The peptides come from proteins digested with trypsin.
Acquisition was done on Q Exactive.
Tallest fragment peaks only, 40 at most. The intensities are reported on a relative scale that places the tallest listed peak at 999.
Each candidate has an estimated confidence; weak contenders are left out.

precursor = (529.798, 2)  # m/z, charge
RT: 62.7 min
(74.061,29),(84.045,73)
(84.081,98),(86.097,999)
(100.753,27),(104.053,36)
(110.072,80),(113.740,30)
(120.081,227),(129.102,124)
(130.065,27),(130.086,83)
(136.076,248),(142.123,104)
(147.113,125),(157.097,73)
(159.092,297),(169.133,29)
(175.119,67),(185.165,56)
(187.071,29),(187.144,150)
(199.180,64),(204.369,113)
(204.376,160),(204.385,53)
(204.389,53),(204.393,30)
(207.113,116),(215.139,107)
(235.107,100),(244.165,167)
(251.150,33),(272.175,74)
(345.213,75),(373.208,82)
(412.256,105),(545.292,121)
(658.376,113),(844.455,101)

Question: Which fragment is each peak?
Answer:
m/z 147.113: y1+
m/z 244.165: y2+
m/z 345.213: y3+
m/z 545.292: y5+
m/z 658.376: y6+
m/z 844.455: y7+
m/z 215.139: b2+
m/z 129.102: y1-H2O+
m/z 130.086: y1-NH3+
m/z 187.144: a2+
m/z 74.061: T immonium
m/z 84.045: E-H2O immonium
m/z 84.081: K-NH3 immonium
m/z 86.097: L/I immonium
m/z 159.092: W immonium

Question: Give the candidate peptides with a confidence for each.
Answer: LTWIAETPK
Chance of being right: 99%

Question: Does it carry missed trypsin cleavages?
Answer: It has none.